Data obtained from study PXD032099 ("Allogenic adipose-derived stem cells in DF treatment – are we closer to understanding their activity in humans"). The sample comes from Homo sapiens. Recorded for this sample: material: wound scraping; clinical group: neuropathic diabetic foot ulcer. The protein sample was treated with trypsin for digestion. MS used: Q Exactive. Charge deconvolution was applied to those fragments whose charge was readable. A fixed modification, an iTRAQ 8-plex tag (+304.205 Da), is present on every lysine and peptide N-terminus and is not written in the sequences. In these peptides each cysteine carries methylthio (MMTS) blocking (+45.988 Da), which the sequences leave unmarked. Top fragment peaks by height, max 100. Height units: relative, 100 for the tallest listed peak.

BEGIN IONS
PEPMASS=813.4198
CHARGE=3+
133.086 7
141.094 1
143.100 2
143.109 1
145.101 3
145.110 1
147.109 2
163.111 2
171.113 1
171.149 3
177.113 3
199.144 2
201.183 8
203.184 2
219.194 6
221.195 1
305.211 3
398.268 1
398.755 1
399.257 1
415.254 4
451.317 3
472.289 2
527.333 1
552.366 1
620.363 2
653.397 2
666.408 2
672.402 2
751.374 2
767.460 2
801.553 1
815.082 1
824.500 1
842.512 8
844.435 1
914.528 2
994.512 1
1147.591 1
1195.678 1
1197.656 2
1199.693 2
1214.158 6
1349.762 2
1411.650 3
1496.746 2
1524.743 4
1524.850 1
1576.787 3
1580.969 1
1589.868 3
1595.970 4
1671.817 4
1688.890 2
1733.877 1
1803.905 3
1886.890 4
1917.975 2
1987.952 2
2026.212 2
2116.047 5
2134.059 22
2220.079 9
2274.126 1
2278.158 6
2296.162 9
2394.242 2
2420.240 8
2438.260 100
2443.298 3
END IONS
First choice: SETESRGSESGIFTNTK
Conf.: 90%
Modified residues: only the fixed ones; Calculated monoisotopic mass: 2437.2546 Da; Error: -7.0 ppm; From protein: Fibrinogen alpha chain (FGA, P02671); Location: 542-558; Species: Homo sapiens; Measured neutral mass: 2437.238 Da; Residues the ladder does not order: S1-E2, T3-E4, S5-R6, G7-G11
Marked peaks: 451.317 (y1), 552.366 (y2), 666.408 (y3), 767.460 (y4), 914.528 (y5), 844.435 (y13++), 1917.975 (y15), 751.374 (b4), 994.512 (b6), 1411.650 (b11), 1524.743 (b12), 1671.817 (b13), 1886.890 (b15), 1987.952 (b16), 1496.746 (a12), 2438.260 (prec), 305.211 (tag ion)